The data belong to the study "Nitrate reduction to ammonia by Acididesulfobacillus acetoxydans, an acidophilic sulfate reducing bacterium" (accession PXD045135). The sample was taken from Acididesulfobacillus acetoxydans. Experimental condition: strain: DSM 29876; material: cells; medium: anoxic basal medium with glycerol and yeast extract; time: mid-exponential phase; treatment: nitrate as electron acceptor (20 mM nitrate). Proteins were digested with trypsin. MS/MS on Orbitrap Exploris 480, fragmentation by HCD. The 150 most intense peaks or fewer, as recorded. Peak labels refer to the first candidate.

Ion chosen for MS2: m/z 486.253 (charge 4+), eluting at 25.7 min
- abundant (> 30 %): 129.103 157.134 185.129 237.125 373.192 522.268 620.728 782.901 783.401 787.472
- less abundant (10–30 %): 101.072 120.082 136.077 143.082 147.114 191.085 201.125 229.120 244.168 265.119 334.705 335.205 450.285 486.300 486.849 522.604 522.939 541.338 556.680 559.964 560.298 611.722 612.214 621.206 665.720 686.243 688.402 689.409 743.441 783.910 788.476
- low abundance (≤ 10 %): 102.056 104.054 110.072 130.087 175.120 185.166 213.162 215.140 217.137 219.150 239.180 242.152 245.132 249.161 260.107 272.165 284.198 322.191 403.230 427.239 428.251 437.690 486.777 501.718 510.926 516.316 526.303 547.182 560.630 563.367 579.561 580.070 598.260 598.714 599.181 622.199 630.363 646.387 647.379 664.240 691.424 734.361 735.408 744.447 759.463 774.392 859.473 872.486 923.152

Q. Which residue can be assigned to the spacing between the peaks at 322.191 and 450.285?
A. Peak-to-peak difference 128.094; matches lysine (K), residue mass 128.095.

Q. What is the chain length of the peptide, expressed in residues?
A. Residue count: 15.

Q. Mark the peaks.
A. 175.12 is y1 +R | 322.19 is y2 +F | 450.29 is y3 +K | 563.37 is y4 +L | 691.42 is y5 +Q | 734.36 is y11^2+ | 782.90 is y12^2+ +P | 522.27 is y12^3+ | 559.96 is y13^3+ +I | 265.12 is b2 +TY | 774.39 is y12-NH3^2+ | 237.13 is a2 | 598.26 is int PNRDD | 101.07 is imm. Q | 102.06 is imm. E | 120.08 is imm. F | 136.08 is imm. Y | 522.60 is y12^3+ isotope | 522.94 is y12^3+ 2nd isotope | 560.30 is y13^3+ isotope | 560.63 is y13^3+ 2nd isotope | 783.40 is y12^2+ isotope | 783.91 is y12^2+ 2nd isotope

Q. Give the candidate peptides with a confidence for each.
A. TYIPNRDDFEQLKFR
Estimated confidence: near certain
Another precursor seems to contribute: AIVFPTVPK, charge 2, m/z 486.30; its peaks: 147.11 is y1 | 185.13 is b2 | 244.17 is y2 | 284.20 is b3 | 541.34 is y5 | 688.40 is y6 | 787.47 is y7